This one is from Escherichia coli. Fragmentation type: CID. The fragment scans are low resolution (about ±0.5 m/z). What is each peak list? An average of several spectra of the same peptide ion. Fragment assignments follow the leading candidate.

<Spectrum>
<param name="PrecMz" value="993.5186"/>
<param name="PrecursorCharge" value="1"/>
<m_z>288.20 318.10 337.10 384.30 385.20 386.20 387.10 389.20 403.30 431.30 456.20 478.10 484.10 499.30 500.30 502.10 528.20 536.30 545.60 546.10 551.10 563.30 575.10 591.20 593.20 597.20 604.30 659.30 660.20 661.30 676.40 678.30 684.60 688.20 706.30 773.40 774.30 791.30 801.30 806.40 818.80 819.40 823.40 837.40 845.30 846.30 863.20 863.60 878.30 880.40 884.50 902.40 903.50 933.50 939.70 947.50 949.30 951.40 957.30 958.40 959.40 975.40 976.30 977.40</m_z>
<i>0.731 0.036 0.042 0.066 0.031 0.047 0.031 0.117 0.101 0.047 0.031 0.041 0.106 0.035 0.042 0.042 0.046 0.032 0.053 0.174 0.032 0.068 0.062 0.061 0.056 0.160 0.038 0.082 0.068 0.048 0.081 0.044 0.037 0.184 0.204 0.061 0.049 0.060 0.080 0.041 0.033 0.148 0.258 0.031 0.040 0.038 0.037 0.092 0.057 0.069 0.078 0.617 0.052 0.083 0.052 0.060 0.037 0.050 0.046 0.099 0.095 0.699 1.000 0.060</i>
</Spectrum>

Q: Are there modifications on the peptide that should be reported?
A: Yes. The peptide carries the following: carbamidomethylation on C5.

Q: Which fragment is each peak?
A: y2 +IR (288.20), y5 +LC(cam)D (676.40), y6 +F (823.40), b6 (706.30), b7 +I (819.40), y5-17 (659.30), b6-18 (688.20), a4 or y3 (403.30), precursor-18 (975.40)

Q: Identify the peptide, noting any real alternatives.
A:
* IGFLC(cam)DIR | confident

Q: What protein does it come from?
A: UPF0227 protein YcfP (ycfP, P0A8E1), residues 77 to 84.

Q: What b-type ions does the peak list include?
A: b6 and b7.

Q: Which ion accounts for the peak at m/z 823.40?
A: The ion observed at m/z 823.40 is y6. It represents the last 6 residues (FLCDIR), charge 1+.